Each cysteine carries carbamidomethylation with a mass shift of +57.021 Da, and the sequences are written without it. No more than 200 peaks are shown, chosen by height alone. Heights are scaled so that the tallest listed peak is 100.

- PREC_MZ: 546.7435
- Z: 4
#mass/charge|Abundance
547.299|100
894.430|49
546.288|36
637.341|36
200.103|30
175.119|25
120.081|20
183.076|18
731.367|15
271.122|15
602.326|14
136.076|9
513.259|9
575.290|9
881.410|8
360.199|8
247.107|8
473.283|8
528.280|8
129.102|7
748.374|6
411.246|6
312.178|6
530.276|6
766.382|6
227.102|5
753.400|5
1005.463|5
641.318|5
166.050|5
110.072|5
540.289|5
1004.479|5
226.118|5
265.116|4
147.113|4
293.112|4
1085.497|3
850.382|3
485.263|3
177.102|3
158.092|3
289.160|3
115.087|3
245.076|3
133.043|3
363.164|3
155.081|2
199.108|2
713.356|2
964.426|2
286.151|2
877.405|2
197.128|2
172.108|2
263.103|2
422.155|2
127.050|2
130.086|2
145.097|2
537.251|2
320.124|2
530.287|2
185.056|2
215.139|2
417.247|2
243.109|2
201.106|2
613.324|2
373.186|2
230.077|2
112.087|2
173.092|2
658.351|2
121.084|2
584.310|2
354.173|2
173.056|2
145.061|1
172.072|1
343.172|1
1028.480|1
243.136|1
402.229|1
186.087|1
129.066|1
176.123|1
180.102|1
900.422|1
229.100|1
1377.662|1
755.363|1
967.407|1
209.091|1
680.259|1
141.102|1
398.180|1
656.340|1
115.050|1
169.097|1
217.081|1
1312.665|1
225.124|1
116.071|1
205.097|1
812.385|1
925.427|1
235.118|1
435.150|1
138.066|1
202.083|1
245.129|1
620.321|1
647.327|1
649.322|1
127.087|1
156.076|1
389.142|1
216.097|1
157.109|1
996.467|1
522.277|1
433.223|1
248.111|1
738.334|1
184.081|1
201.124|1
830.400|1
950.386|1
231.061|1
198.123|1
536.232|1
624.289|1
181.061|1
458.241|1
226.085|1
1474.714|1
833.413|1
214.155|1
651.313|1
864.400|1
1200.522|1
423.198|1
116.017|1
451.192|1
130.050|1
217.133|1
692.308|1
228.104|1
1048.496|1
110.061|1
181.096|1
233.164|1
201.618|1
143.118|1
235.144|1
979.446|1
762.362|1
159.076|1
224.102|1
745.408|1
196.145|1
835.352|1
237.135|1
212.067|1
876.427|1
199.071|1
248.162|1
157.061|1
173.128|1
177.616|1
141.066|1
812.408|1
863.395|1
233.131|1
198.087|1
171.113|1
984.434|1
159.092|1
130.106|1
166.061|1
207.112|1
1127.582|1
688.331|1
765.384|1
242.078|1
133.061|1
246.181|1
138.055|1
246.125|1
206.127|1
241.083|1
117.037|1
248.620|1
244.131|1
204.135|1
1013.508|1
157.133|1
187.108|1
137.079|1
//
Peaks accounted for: 110.072 -> imm H, 112.087 -> imm R-NH3, 120.081 -> imm F, 121.084 -> imm F iso1, 157.109 -> y1-H2O, 158.092 -> y1-NH3, 175.119 -> y1, 176.123 -> y1 iso1, 206.127 -> y3++, 230.077 -> GGD internal, 248.620 -> b4-NH3++, 271.122 -> b2-NH3, 312.178 -> y2, 320.124 -> DGF internal, 398.180 -> b7-NH3++, 411.246 -> y3, 435.150 -> DDGF internal, 485.263 -> a4, 513.259 -> b4, 522.277 -> y4-H2O, 540.289 -> y4, 613.324 -> a5, 620.321 -> y5-NH3, 624.289 -> b5-NH3, 637.341 -> y5, 641.318 -> b5, 738.334 -> b6-NH3, 748.374 -> y6-H2O, 755.363 -> b6, 766.382 -> y6, 812.385 -> b7, 863.395 -> y7-H2O, 881.410 -> y7, 967.407 -> b9-NH3, 984.434 -> b9, 1028.480 -> y8, 1085.497 -> y9, 1200.522 -> y10
Putative peptide: MRPQQNGGDDGFDEPEVHR
Probability: 0.99
Next best: none found
Elemental formula: C89H134N30O33S | Theoretical neutral mass: 2182.9450 Da | Neutral mass: 2182.945 Da

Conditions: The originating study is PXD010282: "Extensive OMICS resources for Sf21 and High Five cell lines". The study's record names Spodoptera frugiperda and Trichoplusia ni. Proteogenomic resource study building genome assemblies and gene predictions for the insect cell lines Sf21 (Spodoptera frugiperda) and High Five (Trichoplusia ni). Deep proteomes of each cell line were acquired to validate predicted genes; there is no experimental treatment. The sample: strain: Sf21; material: cells; extract: tryptic peptides, high pH reversed-phase prefractionated; method: MaxQuant Andromeda peak list, HCD FTMS. Proteins were proteolysed with trypsin. These are deconvoluted peaks, so an ion of higher charge, the precursor included, can appear at its 1+ m/z.